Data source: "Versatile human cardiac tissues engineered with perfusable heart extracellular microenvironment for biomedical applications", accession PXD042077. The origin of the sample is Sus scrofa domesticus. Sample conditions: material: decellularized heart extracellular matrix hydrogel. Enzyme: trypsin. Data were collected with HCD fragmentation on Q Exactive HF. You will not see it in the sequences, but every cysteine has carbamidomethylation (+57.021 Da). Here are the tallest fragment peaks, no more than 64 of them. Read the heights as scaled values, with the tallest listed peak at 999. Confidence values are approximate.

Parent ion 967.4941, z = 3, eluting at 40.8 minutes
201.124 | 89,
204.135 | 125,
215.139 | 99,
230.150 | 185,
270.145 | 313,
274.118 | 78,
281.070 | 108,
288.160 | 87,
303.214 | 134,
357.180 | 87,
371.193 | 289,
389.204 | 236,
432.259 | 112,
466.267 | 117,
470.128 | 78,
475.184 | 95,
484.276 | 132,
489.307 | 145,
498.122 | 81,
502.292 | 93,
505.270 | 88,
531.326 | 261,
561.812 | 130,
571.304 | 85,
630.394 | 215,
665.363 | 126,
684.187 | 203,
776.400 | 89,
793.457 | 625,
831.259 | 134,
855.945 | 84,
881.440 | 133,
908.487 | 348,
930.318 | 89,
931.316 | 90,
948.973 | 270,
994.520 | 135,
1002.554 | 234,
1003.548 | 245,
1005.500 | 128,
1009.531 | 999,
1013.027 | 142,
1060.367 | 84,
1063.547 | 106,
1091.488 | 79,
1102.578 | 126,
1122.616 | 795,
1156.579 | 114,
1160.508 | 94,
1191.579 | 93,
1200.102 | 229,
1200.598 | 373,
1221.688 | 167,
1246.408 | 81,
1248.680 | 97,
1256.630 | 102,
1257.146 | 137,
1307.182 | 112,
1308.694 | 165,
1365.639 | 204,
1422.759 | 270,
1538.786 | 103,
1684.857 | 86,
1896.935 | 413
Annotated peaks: 303.214 -> y2 +RK; 432.259 -> y3 +E; 531.326 -> y4 +V; 630.394 -> y5 +V; 793.457 -> y6 +Y; 908.487 -> y7 +D; 1009.531 -> y8 +T; 505.270 -> y8^2; 1122.616 -> y9 +I; 561.812 -> y9^2; 1221.688 -> y10 +V; 1422.759 -> y13 +GGS; 1684.857 -> y15 +FD; 1896.935 -> y17 +PD; 948.973 -> y17^2; 1013.027 -> y18^2 +K; 1063.547 -> y19^2 +T; 1156.579 -> y20^2 +W; 1200.102 -> y21^2 +S; 1256.630 -> y22^2 +L; 288.160 -> b3 +TSV; 389.204 -> b4 +T; 502.292 -> b5 +L; 1191.579 -> y21-17^2; 270.145 -> b3-18; 371.193 -> b4-18; 484.276 -> b5-18; 571.304 -> b6-18; 201.124 -> int(VT); 215.139 -> int(TL); 230.150 -> int(TK); 274.118 -> int(SW); 475.184 -> int(PDFD); 1200.598 -> y21^2 iso1
Putative IDs: {"TSVTLSWTKPDFDGGSVITDYVVERK": 0.99}
Elemental formula: C130H202N32O43
Share of listed intensity explained: 68%
Bond coverage: 18 of 25
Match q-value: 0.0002
Precursor neutral mass: 2899.460 Da